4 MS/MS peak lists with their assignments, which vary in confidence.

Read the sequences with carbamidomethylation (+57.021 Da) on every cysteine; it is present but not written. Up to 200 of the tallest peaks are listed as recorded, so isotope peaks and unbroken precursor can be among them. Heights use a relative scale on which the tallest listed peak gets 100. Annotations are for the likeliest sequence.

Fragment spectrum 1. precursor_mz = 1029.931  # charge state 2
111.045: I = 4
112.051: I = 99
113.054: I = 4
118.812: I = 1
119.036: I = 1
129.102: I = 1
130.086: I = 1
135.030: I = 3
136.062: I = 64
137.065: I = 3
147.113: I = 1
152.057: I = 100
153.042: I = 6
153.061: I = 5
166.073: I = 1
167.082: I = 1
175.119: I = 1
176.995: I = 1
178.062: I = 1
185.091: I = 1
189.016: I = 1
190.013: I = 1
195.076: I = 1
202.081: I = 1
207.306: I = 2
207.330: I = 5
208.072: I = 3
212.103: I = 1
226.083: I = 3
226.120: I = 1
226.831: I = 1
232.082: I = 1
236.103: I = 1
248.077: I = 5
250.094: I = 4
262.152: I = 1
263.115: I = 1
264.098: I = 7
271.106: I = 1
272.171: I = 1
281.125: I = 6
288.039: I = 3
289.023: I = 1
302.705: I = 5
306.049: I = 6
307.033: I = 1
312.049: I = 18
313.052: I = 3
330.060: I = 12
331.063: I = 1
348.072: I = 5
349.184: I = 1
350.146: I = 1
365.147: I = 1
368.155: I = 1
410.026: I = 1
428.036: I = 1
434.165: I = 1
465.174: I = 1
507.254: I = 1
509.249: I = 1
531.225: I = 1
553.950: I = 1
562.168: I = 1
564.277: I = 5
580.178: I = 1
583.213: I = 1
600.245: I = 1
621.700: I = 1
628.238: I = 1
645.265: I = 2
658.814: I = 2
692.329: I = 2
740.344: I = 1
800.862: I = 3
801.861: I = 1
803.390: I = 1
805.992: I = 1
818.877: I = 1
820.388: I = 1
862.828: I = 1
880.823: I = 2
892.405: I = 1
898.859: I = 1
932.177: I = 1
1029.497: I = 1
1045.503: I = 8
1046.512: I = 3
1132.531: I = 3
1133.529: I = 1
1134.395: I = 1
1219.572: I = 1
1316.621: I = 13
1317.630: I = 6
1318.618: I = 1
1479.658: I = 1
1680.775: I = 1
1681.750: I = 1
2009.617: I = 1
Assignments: -
Call: no peptide assigned
Observed mass: 2057.847 Da

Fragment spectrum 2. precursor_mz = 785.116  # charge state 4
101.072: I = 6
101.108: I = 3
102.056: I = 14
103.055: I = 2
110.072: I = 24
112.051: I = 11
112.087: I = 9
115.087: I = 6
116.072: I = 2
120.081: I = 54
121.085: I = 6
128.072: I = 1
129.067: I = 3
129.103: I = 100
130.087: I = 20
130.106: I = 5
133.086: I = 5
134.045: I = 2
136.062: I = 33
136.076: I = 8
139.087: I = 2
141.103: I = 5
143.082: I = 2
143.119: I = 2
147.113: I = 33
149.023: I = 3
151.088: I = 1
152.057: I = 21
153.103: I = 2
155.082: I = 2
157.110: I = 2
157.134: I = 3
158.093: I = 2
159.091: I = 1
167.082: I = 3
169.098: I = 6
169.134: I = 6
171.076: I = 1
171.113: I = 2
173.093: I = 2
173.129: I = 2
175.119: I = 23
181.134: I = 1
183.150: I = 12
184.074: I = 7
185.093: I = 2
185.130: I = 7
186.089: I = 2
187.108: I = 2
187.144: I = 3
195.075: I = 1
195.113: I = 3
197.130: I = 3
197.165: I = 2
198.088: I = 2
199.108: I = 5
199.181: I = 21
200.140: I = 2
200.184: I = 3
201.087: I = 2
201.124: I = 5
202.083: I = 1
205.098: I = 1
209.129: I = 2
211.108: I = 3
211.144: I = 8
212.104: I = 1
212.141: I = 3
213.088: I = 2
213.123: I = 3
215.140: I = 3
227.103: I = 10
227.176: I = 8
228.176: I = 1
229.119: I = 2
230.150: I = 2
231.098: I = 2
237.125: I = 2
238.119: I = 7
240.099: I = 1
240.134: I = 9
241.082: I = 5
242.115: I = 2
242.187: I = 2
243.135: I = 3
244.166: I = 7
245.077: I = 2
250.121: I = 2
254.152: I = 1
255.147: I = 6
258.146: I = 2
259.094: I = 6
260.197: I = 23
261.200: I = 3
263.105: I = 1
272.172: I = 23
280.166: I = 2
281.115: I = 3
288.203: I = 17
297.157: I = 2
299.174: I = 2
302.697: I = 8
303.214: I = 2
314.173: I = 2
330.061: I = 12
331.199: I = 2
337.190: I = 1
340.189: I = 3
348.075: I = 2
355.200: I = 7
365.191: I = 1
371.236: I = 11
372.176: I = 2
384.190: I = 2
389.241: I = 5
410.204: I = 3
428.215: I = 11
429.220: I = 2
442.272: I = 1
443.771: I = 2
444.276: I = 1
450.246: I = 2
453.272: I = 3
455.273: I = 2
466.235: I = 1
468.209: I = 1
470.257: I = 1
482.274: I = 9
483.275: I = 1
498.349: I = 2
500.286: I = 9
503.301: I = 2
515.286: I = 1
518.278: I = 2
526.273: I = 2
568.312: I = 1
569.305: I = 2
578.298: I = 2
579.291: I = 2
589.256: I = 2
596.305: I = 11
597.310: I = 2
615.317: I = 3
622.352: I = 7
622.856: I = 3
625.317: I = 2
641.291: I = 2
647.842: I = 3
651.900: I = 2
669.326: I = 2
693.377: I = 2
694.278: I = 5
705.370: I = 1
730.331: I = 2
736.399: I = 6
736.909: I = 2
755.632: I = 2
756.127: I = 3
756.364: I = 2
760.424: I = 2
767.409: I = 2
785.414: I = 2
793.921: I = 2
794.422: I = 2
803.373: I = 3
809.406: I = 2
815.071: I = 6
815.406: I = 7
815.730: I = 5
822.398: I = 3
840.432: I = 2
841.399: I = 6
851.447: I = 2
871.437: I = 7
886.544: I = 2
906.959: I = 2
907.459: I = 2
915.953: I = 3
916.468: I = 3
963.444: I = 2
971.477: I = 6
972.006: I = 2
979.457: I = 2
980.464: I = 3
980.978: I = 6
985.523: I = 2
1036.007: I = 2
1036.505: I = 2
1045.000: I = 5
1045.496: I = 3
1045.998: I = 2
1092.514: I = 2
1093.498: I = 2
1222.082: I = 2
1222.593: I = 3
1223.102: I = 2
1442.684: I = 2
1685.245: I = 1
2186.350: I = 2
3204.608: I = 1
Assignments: -
Call: not identified
Observed mass: 3136.435 Da

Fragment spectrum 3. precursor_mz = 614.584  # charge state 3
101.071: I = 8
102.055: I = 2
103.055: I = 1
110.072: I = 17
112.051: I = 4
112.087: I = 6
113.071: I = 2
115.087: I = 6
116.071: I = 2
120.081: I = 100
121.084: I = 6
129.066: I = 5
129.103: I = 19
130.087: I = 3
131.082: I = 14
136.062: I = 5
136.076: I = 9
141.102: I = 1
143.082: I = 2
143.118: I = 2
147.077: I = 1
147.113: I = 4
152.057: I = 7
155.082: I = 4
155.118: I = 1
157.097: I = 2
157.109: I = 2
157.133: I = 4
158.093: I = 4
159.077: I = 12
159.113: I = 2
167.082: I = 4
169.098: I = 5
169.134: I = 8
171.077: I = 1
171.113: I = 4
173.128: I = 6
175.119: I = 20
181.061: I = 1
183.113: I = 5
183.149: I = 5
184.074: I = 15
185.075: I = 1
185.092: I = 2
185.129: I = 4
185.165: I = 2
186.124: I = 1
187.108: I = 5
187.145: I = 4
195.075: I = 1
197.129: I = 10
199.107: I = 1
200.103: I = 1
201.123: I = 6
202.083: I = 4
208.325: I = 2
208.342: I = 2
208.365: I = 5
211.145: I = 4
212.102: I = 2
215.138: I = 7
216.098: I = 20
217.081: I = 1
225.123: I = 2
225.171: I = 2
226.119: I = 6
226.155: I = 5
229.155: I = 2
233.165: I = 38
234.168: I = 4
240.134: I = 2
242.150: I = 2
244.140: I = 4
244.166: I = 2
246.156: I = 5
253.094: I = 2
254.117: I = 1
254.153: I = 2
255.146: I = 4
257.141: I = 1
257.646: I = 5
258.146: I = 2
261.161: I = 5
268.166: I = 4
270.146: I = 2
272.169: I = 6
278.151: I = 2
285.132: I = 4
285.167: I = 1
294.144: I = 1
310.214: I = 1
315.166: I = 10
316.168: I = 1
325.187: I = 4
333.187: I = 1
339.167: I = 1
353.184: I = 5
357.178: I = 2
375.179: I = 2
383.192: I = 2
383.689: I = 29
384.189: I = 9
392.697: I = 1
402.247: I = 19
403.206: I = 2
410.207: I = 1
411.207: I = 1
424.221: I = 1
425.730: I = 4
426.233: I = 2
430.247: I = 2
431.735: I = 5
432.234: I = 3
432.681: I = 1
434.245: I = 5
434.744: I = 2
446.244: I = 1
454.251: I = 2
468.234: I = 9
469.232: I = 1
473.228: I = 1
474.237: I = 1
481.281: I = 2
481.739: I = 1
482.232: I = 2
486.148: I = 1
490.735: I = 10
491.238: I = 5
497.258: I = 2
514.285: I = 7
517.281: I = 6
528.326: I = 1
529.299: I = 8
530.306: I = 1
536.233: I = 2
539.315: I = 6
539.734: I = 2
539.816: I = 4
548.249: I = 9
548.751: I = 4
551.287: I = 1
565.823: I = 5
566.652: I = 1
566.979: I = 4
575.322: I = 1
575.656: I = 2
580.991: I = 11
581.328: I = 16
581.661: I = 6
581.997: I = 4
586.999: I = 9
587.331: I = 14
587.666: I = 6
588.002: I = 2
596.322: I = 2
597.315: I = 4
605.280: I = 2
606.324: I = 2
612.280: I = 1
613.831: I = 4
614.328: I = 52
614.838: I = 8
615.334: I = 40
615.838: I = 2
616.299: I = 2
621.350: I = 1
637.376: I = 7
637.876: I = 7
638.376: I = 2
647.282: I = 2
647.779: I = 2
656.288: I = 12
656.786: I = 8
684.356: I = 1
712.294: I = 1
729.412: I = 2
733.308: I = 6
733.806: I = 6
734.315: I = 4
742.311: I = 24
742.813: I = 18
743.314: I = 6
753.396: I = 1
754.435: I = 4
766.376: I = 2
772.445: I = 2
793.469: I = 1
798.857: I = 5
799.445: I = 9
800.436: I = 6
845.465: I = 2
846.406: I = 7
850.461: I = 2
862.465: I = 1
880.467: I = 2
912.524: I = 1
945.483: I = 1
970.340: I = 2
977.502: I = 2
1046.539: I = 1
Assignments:
175.119	y1
612.280	y4
432.681	y6++
539.734	y8++
261.161	b2
157.109	y1-H2O
158.093	y1-NH3
244.140	y2-H3PO4
514.285	y4-H3PO4
257.646	y4-H3PO4++
315.166	y5-H3PO4++
766.376	y6-H3PO4
383.689	y6-H3PO4++
490.735	y8-H3PO4++
548.249	y9-H3PO4++
656.288	y11-H3PO4++
798.857	y14-H3PO4++
742.311	b13-NH3++
233.165	a2
110.072	imm(H)
112.087	imm(R-NH3)
120.081	imm(F)
121.084	imm(F) M+1
234.168	a2 M+1
258.146	y4-H3PO4++ M+1
384.189	y6-H3PO4++ M+1
491.238	y8-H3PO4++ M+1
548.751	y9-H3PO4++ M+1
656.786	y11-H3PO4++ M+1
742.813	b13-NH3++ M+1
743.314	b13-NH3++ M+2
Call: FLGDTDDVDHDNRS(ph)R
Certainty: 99%
Other contenders: none close
Mods: phosphorylation on S14
Formula: C71H109N24O32P
Share of listed intensity explained: 34%
Observed mass: 1840.730 Da

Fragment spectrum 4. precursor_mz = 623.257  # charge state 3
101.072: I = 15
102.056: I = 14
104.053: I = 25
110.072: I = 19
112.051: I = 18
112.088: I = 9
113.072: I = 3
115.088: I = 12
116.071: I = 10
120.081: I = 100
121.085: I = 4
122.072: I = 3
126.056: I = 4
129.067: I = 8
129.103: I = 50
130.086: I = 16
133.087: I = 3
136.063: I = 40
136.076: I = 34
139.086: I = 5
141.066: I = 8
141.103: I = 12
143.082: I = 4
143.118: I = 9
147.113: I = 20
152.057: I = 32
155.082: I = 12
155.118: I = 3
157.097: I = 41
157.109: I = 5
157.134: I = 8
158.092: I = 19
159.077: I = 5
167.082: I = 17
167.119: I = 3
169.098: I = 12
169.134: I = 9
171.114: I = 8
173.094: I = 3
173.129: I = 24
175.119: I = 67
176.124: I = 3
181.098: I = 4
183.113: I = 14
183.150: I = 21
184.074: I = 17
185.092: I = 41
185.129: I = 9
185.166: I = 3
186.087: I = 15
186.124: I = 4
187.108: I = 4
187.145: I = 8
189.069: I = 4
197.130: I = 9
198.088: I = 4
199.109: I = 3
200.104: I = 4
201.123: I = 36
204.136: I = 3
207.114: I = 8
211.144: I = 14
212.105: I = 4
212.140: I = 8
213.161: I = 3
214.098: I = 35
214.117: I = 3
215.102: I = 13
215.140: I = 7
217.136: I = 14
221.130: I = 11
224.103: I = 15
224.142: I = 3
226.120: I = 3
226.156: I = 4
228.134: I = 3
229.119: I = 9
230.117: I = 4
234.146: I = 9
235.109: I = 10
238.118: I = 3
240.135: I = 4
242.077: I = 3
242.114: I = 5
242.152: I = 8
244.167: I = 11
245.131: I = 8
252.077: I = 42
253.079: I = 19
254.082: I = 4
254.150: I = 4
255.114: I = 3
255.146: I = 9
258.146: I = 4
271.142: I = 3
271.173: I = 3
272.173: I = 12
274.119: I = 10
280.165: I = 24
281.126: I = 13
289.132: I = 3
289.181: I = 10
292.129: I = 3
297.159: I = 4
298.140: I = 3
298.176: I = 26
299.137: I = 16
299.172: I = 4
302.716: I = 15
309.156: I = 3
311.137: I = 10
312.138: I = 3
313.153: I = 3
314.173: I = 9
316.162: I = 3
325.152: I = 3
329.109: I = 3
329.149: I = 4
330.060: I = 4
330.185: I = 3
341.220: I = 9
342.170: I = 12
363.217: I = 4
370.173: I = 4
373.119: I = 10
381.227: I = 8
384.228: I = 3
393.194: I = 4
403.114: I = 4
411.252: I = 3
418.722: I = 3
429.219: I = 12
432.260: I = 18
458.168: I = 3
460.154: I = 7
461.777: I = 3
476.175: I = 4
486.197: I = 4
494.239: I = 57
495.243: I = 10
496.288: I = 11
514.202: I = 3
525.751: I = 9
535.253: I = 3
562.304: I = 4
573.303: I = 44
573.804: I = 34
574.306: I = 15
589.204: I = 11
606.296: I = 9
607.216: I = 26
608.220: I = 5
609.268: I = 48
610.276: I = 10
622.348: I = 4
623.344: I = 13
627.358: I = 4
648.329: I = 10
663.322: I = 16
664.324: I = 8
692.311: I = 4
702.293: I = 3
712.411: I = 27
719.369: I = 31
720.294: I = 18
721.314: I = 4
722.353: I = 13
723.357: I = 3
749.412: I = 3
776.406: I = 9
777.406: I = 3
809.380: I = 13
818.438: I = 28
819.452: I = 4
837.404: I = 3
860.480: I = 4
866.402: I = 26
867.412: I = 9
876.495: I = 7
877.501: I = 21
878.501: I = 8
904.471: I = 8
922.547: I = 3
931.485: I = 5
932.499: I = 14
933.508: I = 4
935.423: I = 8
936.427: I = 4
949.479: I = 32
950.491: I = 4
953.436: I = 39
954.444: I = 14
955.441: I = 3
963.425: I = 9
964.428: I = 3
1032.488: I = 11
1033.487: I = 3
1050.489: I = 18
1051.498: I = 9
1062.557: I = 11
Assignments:
175.119	y1
393.194	y3
494.239	y4
609.268	y5
722.353	y6
809.380	y7
866.402	y8
953.436	y9
1050.489	y10
525.751	y10++
189.069	b2
157.109	y1-H2O
158.092	y1-NH3
289.132	y2-NH3
935.423	y9-H2O
1032.488	y10-H2O
373.119	b4-H2O
460.154	b5-H3PO4
607.216	b6-H3PO4
720.294	b7-H3PO4
224.103	internal-PSG-H2O
240.135	internal-GSI-H2O
242.114	internal-PSG
258.146	internal-GSI
280.165	internal-LPS-H2O
298.176	internal-LPS
329.149	internal-PSGS
104.053	imm(M)
112.088	imm(R-NH3)
120.081	imm(F)
121.085	imm(F) M+1
176.124	y1 M+1
495.243	y4 M+1
608.220	b6-H3PO4 M+1
610.276	y5 M+1
723.357	y6 M+1
867.412	y8 M+1
936.427	y9-H2O M+1
954.444	y9 M+1
955.441	y9 M+2
1033.487	y10-H2O M+1
1051.498	y10 M+1
Call: MGSDS(ph)FLPSGSIDTSMR
Certainty: 55%
Other contenders: MGS(ph)DSFLPSGSIDTSMR, probability 45%
The fragments leave the site open.
Observed mass: 1866.749 Da

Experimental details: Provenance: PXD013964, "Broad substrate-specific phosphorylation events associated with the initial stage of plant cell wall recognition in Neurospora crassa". Species of origin: Neurospora crassa. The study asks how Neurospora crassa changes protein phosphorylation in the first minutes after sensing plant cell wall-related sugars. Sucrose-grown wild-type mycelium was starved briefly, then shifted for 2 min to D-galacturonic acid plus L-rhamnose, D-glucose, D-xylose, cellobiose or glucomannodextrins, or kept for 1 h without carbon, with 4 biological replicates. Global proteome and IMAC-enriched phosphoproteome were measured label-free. For these measurements the instrument was Q Exactive.